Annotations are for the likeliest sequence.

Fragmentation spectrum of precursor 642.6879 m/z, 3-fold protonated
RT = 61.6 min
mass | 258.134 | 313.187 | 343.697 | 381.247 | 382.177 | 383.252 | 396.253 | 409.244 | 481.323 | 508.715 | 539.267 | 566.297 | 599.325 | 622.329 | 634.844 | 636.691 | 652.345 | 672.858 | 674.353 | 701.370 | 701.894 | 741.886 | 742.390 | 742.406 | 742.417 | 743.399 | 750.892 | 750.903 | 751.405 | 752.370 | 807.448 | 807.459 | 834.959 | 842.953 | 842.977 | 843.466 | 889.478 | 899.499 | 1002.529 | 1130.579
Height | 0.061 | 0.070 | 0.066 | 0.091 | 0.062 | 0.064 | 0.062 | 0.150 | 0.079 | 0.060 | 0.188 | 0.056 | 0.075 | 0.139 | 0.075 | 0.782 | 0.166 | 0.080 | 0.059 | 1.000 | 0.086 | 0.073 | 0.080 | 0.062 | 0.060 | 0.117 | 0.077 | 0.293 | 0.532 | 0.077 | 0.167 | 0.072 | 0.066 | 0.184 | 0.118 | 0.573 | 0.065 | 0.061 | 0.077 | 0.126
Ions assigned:
313.19: b3
409.24: b4-NH3
539.27: y4
622.33: y10²⁺
636.69: p-H2O³⁺
652.35: y5
672.86: y11²⁺
701.37: y12²⁺
741.89: y13-H2O²⁺
742.39: y13-NH3²⁺
742.42: b14-H2O²⁺
750.90: y13²⁺
751.41: y6
807.45: y14²⁺
842.95: y15²⁺
899.50: y16²⁺
1002.53: y8
1130.58: y9
Proposed peptide: QIALVGTLQNHVLNMFK (very high)
Mods: none
Matched intensity: 67%
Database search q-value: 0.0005
Protein: 50S ribosomal protein L6 (NEF87_003552, A0ABY6HUS0)
Location: 66-82
Neutral mass: 1925.042 Da

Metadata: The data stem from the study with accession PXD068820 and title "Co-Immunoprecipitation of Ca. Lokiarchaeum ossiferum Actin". Sample organism: Candidatus Lokiarchaeum ossiferum. The sample: material: formaldehyde-crosslinked cell lysate; treatment: IgG beads (control); extract: immunoprecipitation, on-bead digest. Peptides were generated by digestion with trypsin. Data acquired on timsTOF HT.